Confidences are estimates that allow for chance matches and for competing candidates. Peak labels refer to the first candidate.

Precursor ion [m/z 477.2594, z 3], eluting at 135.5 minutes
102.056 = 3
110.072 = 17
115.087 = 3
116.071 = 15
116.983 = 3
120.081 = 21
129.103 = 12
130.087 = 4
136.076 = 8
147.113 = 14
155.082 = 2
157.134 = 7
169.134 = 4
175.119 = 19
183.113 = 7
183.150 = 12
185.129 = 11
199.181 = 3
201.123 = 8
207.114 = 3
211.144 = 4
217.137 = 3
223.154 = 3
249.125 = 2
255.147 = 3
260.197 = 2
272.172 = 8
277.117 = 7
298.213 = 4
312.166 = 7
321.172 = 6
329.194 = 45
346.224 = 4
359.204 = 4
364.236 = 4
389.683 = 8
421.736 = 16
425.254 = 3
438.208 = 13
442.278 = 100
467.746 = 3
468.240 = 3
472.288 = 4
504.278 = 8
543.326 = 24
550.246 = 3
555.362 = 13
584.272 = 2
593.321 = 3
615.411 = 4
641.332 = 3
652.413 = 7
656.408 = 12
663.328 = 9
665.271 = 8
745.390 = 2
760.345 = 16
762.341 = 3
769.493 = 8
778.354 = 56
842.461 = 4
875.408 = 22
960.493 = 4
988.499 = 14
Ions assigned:
| m/z | ion |
|---|---|
| 175.12 | y1+ +R |
| 272.17 | y2+ +P |
| 329.19 | y3+ +G |
| 442.28 | y4+ +L |
| 555.36 | y5+ +L |
| 652.41 | y6+ +P |
| 593.32 | y10++ |
| 201.12 | b3++ +LMR |
| 663.33 | b5+ +FD |
| 778.35 | b6+ +D |
| 389.68 | b6++ |
| 875.41 | b7+ +P |
| 438.21 | b7++ |
| 988.50 | b8+ +L |
| 255.15 | y2-NH3+ |
| 312.17 | y3-NH3+ |
| 425.25 | y4-NH3+ |
| 760.35 | b6-H2O+ |
| 217.14 | a2+ |
| 960.49 | a8+ |
| 155.08 | GP internal |
| 183.15 | PL-CO internal |
| 211.14 | PL internal |
| 550.25 | MRFD internal |
| 120.08 | Imm-F |
Hits:
1) LMRFDDPLLGPR [0.99]
Elemental formula: C64H104N18O17S
Monoisotopic mass: 1428.7548 Da
Error: +1.1 ppm
Intensity explained: 62%
Cleavages seen: 9 of 11
Species: Mus musculus
Order taken from the database: L1-M2, F4-D5

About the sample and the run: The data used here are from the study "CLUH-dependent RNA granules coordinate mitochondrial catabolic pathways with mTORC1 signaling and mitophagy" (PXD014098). Sample species: Mus musculus. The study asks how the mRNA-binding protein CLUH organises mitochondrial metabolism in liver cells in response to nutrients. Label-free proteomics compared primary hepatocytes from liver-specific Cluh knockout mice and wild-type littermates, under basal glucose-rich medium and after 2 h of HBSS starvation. Conditions of this sample: material: primary hepatocytes; genotype: liver-specific Cluh knockout. Digestion was done with trypsin. Note that the data were acquired on Q Exactive with HCD fragmentation.